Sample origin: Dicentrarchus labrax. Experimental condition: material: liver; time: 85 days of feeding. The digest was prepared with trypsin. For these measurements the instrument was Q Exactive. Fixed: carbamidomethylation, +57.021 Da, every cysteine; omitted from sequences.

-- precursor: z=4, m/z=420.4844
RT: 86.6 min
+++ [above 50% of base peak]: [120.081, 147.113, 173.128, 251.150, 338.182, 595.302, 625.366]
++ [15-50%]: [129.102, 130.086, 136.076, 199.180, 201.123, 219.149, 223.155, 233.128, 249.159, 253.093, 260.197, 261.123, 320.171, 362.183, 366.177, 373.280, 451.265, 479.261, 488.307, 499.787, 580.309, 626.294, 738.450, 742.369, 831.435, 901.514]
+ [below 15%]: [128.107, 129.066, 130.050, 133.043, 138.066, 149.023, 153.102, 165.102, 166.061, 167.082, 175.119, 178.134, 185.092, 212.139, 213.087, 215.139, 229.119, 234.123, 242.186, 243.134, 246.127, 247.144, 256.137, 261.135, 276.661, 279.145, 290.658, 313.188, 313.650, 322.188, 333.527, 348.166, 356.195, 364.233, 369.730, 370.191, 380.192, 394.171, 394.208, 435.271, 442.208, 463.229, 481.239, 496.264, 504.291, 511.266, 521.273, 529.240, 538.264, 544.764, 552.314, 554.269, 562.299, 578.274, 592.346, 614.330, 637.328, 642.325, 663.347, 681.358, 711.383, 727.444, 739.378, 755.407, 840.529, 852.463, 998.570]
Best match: SLHIETPYIHDILK, probability 99%
PTMs: none
Formula: C78H123N19O22
Theoretical neutral mass: 1677.9090 Da
Precursor error: -0.3 ppm
Matched intensity: 68%
Backbone bonds with an ion: 12 of 13
Source protein: UDP-glucose ceramide glucosyltransferase-like 1 (uggt1, A0A8C4EMN8)
Species: Dicentrarchus labrax
Explained peaks:
* 129.102 = y1-H2O
* 130.086 = y1-NH3
* 136.076 = imm. Y
* 147.113 = y1
* 173.128 = a2
* 201.123 = b2
* 215.139 = internal IE-CO
* 223.155 = internal LH-CO
* 229.119 = internal DI
* 233.128 = internal PY-CO
* 242.186 = y2-H2O
* 243.134 = internal IE
* 251.150 = internal LH
* 253.093 = internal HD
* 260.197 = y2
* 261.123 = internal PY
* 290.658 = b5^2+
* 313.188 = y5^2+
* 320.171 = b3-H2O
* 333.527 = y8^3+
* 338.182 = b3
* 362.183 = internal HIE-H2O
* 364.233 = internal LHI
* 366.177 = internal IHD
* 369.730 = y6^2+
* 373.280 = y3
* 380.192 = internal HIE
* 451.265 = b4
* 479.261 = internal IHDI
* 481.239 = internal HIET
* 488.307 = y4
* 499.787 = y8^2+
* 511.266 = internal PYIH
* 529.240 = internal YIHD
* 552.314 = a5
* 562.299 = b5-H2O
* 580.309 = b5
* 625.366 = y5
* 626.294 = internal PYIHD
* 663.347 = b6-H2O
* 681.358 = b6
* 738.450 = y6
* 739.378 = internal PYIHDI
* 901.514 = y7
* 998.570 = y8